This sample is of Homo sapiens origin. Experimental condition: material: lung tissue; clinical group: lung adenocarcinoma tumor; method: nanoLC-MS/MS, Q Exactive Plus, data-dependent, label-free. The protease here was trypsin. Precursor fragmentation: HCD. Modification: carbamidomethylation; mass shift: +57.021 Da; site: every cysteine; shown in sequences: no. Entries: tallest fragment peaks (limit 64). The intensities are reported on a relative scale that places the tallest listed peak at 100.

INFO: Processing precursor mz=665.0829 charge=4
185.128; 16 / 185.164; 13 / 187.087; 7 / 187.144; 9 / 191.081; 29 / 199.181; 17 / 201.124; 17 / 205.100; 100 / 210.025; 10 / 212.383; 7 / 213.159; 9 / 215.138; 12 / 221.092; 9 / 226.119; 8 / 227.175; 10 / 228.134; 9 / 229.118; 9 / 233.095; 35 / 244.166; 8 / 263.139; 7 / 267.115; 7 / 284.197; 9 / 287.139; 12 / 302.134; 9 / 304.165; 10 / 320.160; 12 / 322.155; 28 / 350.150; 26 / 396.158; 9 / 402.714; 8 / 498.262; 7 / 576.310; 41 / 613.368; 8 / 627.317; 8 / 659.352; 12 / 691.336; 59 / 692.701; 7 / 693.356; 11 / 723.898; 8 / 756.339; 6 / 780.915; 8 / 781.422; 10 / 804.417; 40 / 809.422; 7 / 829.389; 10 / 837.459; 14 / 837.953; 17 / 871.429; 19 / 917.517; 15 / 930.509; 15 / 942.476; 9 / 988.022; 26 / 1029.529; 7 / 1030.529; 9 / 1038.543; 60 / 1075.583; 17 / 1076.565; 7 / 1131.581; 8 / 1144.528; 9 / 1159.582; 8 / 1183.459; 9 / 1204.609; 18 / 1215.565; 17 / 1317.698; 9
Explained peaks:
ion	m/z
int AL	185.128
int VL-CO	185.164
int LL-CO	199.181
int LD-CO	201.124
a2	205.100
int VL	213.159
int LL	227.175
int LD	229.118
b2	233.095
int DSV	302.134
int YW-CO	322.155
int YW	350.150
b3	396.158
y7 2+	402.714
y5	576.310
y12 2+	659.352
y6	691.336
y19 3+	692.701
y14 2+	780.915
y14 2+ 13C	781.422
y7	804.417
y15 2+	837.459
y15 2+ 13C	837.953
y8	917.517
y17 2+	930.509
y18 2+	988.022
y19-H2O 2+	1029.529
y19 2+	1038.543
y10	1075.583
y20 2+	1131.581
y11	1204.609
y12	1317.698
Proposed peptide: TMYWTDSVLDKIESALLDGSERK
Reliability: 0.99
Also possible: none
Modifications: none | Formula: C116H185N29O40S | Monoisotopic mass: 2656.3054 Da | Mass error: -1.1 ppm | Bonds covered: 14 of 22 | Protein match: Nidogen-2 (NID2, Q14112) | Protein positions: 1199-1221 | Species: Homo sapiens | Neutral mass: 2656.302 Da